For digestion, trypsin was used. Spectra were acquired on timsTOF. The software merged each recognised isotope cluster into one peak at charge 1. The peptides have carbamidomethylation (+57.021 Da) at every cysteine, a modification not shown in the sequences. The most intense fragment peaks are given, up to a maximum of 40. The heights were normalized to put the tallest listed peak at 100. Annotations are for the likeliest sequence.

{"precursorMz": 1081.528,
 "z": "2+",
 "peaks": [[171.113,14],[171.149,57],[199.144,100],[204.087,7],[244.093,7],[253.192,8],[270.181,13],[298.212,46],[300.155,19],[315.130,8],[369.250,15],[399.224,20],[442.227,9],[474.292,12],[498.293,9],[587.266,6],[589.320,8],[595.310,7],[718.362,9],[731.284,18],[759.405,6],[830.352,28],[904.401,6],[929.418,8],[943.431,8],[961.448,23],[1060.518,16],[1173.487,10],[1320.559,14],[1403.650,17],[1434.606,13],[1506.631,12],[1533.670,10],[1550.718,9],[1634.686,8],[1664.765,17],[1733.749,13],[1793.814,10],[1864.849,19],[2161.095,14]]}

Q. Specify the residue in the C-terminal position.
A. Leucine or isoleucine, L/I.

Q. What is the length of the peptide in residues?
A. It has 19 residues.

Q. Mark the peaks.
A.
474.292	y4
589.320	y5 +D
718.362	y6 +E
961.448	y8 +NE
1060.518	y9 +V
1403.650	y12 +DDI
1550.718	y13 +F
1664.765	y14 +N
1793.814	y15 +E
1864.849	y16 +A
199.144	b2 +VV
298.212	b3 +V
369.250	b4 +A
498.293	b5 +E
759.405	b7 +NF
943.431	y8-H2O
595.310	b6-NH3
171.149	a2
171.113	internal VA
244.093	internal EN
270.181	internal VVA
300.155	internal VAE
315.130	internal AEN
399.224	internal VVAE
442.227	internal DIVN

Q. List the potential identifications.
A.
1) VVVAENFDDIVNEEDKDVL: high

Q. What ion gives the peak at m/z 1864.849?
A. The ion observed at m/z 1864.849 is y16. It represents the last 16 residues (AENFDDIVNEEDKDVL), charge 1+.

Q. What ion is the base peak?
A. Peak at m/z 199.144, assigned b2: the first 2 residues (VV), charge 1+.